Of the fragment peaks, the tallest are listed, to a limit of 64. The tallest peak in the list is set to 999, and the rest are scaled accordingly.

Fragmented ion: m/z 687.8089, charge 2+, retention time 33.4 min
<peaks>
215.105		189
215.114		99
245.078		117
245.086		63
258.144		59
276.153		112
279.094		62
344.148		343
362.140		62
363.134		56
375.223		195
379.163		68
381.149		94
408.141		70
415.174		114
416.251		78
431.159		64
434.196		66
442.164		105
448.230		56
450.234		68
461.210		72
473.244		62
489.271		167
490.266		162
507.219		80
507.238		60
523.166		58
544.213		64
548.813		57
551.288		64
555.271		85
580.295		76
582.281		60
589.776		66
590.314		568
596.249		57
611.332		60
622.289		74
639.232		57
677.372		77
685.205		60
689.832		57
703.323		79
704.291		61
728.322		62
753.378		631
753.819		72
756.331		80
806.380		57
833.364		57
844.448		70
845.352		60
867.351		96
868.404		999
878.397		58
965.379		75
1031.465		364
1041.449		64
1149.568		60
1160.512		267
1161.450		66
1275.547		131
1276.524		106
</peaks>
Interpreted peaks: 215.105 = b2 | 245.078 = internal DE | 258.144 = y2-H2O | 276.153 = y2 | 344.148 = b3 | 408.141 = internal DEY | 442.164 = internal YDY | 507.238 = y8-H2O^2 | 523.166 = internal DEYD | 590.314 = y5 | 753.378 = y6 | 868.404 = y7 | 1031.465 = y8 | 1160.512 = y9 | 1275.547 = y10
Call: VDEYDYSNLEK
P(correct): 99%
PTMs: none; Formula: C60H87N13O24; Precursor error: +3.3 ppm; Matched intensity: 52%; Cleavages seen: 7 of 10; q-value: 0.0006; Residues whose order the peaks leave open: S7-L9, E10-K11

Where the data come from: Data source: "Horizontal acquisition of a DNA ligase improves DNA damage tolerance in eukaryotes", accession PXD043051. The sample was sourced from Adineta vaga. The sample: material: whole animal soluble protein extract. Protease used: trypsin. The instrument in this experiment was timsTOF Pro.